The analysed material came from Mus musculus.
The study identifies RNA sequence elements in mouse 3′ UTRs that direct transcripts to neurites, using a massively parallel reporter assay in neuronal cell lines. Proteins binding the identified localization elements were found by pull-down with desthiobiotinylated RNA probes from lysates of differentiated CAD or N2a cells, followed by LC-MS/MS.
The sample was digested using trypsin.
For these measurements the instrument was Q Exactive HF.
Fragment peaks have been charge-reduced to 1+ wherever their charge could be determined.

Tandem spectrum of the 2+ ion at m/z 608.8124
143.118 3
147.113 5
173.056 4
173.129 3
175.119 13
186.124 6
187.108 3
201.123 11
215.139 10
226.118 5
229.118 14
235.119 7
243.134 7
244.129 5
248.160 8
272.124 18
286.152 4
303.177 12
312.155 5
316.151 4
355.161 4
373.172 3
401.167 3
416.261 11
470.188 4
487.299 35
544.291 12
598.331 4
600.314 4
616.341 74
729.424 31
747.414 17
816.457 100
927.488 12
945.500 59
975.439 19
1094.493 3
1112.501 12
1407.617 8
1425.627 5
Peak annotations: 175.119: y1 | 303.177: y2 | 416.261: y3 | 487.299: y4 | 616.341: y5 | 729.424: y6 | 816.457: y7 | 945.500: y8 | 173.056: b2 | 272.124: b3 | 401.167: b4 | 286.152: y2-NH3 | 598.331: y5-H2O | 927.488: y8-H2O | 470.188: b5-H2O | 244.129: a3 | 373.172: a4 | 173.129: internal SI-CO | 201.123: internal SI | 215.139: internal IE-CO | 229.118: internal VE | 243.134: internal IE | 316.151: internal VES
Sequence: GDVESIEAIQR
Confidence in the match: 99%
Alternatives: n/a
Intensity explained: 78%
Bond coverage: 9 of 10
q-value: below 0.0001
Protein match: Leucine-rich PPR motif-containing protein, mitochondrial (Lrpprc, Q6PB66)
Protein positions: 1152-1162
Neutral mass: 1215.610 Da
Order not shown by the fragments: G1-D2